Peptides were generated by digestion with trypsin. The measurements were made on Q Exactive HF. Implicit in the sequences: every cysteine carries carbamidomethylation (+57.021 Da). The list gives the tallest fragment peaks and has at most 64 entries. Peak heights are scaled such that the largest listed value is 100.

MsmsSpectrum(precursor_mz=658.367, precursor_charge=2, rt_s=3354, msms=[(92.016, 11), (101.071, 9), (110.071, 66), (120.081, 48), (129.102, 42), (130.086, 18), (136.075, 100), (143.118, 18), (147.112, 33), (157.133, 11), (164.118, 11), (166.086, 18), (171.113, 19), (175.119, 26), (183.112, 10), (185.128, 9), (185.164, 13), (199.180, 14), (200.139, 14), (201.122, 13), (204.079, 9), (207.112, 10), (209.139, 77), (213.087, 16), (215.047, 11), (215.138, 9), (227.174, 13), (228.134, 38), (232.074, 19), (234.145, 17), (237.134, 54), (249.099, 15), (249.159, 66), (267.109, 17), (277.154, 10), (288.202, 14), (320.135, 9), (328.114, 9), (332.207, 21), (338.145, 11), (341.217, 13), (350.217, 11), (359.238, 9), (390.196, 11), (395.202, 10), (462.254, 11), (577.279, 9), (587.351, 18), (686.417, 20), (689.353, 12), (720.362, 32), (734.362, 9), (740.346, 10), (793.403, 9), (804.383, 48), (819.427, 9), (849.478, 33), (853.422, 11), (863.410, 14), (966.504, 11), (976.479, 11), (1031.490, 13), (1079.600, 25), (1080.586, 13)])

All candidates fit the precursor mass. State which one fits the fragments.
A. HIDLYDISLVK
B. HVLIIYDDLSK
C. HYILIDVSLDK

Candidate B: HVLIIYDDLSK. Matched b and y fragment ions: 1 for A, 10 for B and 2 for C.

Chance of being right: 99%
Peaks accounted for: 110.071: imm H, 129.102: y1-H2O, 130.086: y1-NH3, 136.075: imm Y, 147.112: y1, 209.139: a2, 234.145: y2, 237.134: b2, 332.207: b3-H2O, 350.217: b3, 462.254: y4, 577.279: y5, 740.346: y6, 853.422: y7, 966.504: y8, 1079.600: y9